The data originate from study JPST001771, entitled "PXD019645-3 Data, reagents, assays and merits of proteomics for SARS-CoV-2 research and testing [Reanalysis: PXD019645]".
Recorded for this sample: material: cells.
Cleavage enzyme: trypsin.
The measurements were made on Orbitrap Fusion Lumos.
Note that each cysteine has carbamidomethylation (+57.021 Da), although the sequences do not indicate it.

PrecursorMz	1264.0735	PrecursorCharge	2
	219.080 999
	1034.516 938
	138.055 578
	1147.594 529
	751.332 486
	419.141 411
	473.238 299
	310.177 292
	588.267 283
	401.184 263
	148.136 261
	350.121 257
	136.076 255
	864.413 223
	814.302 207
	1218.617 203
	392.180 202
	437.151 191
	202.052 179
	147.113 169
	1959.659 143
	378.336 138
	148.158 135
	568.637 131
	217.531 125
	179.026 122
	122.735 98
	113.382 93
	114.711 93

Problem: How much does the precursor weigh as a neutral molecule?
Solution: The calculation (m/z − 1.00728) × 2 returns 2526.132 Da.

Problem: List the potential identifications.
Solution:
1. AM[+15.9949]MSINGDEDSAAALGLLYDYYK | secure

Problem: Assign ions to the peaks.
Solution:
219.080  b2
1034.516  y8
1147.594  y9
751.332  y5
419.141  b4-H2O
473.238  y3
310.177  y2
588.267  y4
350.121  b3
136.076  imm. Y
864.413  y6
392.180  internal LYD
437.151  b4
147.113  y1

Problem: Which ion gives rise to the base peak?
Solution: mz=219.080; ion=b2; description=the first 2 residues (AM), charge 1+

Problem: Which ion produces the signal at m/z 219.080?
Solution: The peak at m/z 219.080 is the ion b2, which here means the first 2 residues (AM), charge 1+.

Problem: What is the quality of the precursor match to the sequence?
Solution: Taking 1264.0720 as the calculated m/z, the error equals +1.2 ppm.